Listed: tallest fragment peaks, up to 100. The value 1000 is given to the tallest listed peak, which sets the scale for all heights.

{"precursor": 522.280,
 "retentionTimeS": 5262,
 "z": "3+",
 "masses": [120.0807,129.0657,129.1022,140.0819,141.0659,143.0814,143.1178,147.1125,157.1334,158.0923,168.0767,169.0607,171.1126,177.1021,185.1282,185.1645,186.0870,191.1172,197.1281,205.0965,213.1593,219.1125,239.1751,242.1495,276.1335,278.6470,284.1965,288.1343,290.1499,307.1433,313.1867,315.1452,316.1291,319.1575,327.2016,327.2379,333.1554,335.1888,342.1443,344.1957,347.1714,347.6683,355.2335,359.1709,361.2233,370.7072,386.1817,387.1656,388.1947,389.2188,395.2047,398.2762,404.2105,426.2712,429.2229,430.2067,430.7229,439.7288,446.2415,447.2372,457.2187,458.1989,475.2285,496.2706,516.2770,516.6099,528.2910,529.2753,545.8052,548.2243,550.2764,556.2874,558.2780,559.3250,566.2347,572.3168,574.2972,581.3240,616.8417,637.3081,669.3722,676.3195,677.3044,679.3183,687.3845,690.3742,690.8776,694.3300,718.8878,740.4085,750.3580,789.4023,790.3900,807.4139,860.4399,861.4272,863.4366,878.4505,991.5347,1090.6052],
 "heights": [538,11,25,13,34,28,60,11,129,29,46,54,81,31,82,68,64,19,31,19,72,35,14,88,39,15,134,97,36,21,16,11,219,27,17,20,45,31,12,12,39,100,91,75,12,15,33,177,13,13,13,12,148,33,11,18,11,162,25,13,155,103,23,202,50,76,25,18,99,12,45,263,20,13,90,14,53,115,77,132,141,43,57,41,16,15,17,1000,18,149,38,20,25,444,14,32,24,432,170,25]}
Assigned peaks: 147.1125 -> y1 +K, 307.1433 -> y2 +C[Carbamidomethyl], 550.2764 -> y4 +SR, 637.3081 -> y5 +S, 319.1575 -> y5 2+, 694.3300 -> y6 +G, 347.6683 -> y6 2+, 807.4139 -> y7 +I, 404.2105 -> y7 2+, 878.4505 -> y8 +A, 439.7288 -> y8 2+, 991.5347 -> y9 +L, 496.2706 -> y9 2+, 1090.6052 -> y10 +V, 545.8052 -> y10 2+, 581.3240 -> y11 2+ +A, 616.8417 -> y12 2+ +A, 690.3742 -> y13 2+ +F, 718.8878 -> y14 2+ +G, 186.0870 -> b2 +QG, 333.1554 -> b3 +F, 475.2285 -> b5 +AA, 574.2972 -> b6 +V, 687.3845 -> b7 +L, 129.1022 -> y1-H2O, 676.3195 -> y6-H2O, 677.3044 -> y6-NH3, 789.4023 -> y7-H2O, 790.3900 -> y7-NH3, 395.2047 -> y7-H2O 2+, 860.4399 -> y8-H2O, 861.4272 -> y8-NH3, 430.7229 -> y8-H2O 2+, 572.3168 -> y11-H2O 2+, 168.0767 -> b2-H2O, 169.0607 -> b2-NH3, 315.1452 -> b3-H2O, 316.1291 -> b3-NH3, 386.1817 -> b4-H2O, 387.1656 -> b4-NH3, 457.2187 -> b5-H2O, 458.1989 -> b5-NH3, 556.2874 -> b6-H2O, 669.3722 -> b7-H2O, 740.4085 -> b8-H2O, 158.0923 -> a2, 447.2372 -> a5, 516.2770 -> precursor-H2O 3+, 516.6099 -> precursor-NH3 3+, 143.0814 -> internal AA, 143.1178 -> internal AV-CO, 157.1334 -> internal LA-CO, 171.1126 -> internal AV, 177.1021 -> internal GF-CO, 185.1282 -> internal LA, 185.1645 -> internal VL-CO, 191.1172 -> internal FA-CO, 205.0965 -> internal GF, 213.1593 -> internal VL, 219.1125 -> internal FA, 242.1495 -> internal AAV, 276.1335 -> internal GFA, 284.1965 -> internal AVL, 290.1499 -> internal FAA, 347.1714 -> internal GFAA, 355.2335 -> internal AAVL, 388.1947 -> internal GSSR, 389.2188 -> internal FAAV, 120.0807 -> immonium F, 690.8776 -> y13 2+ isotope
Call: QGFAAVLAIGSSRC[Carbamidomethyl]K - almost certain
Modifications: carbamidomethylation on C14; Chemical formula: C67H113N21O20S; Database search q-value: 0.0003; Neutral mass: 1563.818 Da; Termini: one end was not made by the enzyme; Order not fixed by the main ion series: S12-R13

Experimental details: The protease here was trypsin. Setup: Orbitrap Exploris 480, HCD.